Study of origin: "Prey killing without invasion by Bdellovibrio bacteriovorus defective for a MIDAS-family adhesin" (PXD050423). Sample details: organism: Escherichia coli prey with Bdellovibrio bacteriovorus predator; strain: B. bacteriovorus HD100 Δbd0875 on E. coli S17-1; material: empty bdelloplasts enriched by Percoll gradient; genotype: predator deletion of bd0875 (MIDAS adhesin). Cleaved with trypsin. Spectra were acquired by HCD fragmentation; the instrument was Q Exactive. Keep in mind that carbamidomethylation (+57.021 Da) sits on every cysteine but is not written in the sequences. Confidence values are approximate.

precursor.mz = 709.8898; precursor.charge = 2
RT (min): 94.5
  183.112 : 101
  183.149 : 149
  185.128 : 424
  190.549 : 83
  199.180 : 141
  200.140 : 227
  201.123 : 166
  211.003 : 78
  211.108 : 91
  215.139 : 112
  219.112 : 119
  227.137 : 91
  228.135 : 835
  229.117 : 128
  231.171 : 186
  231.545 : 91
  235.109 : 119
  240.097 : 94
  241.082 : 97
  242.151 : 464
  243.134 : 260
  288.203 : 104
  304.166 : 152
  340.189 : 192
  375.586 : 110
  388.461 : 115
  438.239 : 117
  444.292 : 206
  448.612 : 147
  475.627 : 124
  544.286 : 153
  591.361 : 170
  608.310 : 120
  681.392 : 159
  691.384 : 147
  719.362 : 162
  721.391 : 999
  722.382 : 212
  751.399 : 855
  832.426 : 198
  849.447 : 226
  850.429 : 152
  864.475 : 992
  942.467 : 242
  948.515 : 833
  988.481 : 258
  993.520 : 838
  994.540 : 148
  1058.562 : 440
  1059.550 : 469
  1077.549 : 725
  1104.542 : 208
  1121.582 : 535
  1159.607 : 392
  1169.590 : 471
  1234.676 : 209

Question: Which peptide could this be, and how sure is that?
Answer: ALLQELCFGVLR
Confidence: strong
Alternative assignments: none found

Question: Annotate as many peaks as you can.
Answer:
288.203,y2+ +LR
444.292,y4+ +GV
591.361,y5+ +F
751.399,y6+ +C
864.475,y7+ +L
993.520,y8+ +E
1121.582,y9+ +Q
185.128,b2+ +AL
1104.542,y9-NH3+
304.166,FGV internal

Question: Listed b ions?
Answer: b2.

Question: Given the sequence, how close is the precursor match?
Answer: m/z calculated: 709.8949. Resulting error: -7.1 ppm.

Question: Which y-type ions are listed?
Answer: y2, y4, y5, y6, y7, y8 and y9.

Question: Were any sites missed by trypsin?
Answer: No, none.